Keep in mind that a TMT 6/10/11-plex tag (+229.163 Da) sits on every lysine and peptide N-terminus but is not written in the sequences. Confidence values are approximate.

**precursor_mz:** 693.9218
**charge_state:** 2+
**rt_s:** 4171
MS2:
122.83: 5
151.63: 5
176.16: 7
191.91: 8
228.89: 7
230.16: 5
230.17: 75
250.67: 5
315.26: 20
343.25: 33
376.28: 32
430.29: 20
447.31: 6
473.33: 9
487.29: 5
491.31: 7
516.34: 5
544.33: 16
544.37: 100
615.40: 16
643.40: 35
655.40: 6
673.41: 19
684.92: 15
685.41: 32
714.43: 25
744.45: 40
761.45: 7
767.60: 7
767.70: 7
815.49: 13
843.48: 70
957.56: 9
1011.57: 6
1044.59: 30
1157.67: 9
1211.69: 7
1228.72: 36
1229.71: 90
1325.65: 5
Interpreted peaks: {"376.28": "y1", "447.31": "y2", "544.37": "y3", "673.41": "y4", "744.45": "y5", "957.56": "y7", "1044.59": "y8", "343.25": "b1", "430.29": "b2", "544.33": "b3", "643.40": "b4", "714.43": "b5", "843.48": "b6", "1011.57": "b8", "655.40": "y4-H2O", "315.26": "a1", "516.34": "a3", "615.40": "a4", "684.92": "prec-H2O^2", "685.41": "prec-NH3^2", "230.17": "intact tag"}
Best hit: LSNVAEPAK
Probability correct: 99%
Modified residues: only the fixed ones
Elemental formula: C56[13C]8H109N13[15N]2O18
Error: +0.5 ppm
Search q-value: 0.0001
Precursor neutral mass: 1385.829 Da

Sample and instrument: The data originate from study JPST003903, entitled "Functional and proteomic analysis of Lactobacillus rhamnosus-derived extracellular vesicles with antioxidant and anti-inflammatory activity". The material is from Lacticaseibacillus rhamnosus. The sample: strain: BS-Pro-8 (KCTC 15876BP); material: bacterial vesicles (extracellular vesicles and cell-derived vesicles, pooled); method: TMT 6-plex, nano-LC C18, Orbitrap Exploris 480; tmt channels: extracellular vesicles and cell-derived vesicles. Enzyme: trypsin. MS2 fragmentation method: HCD.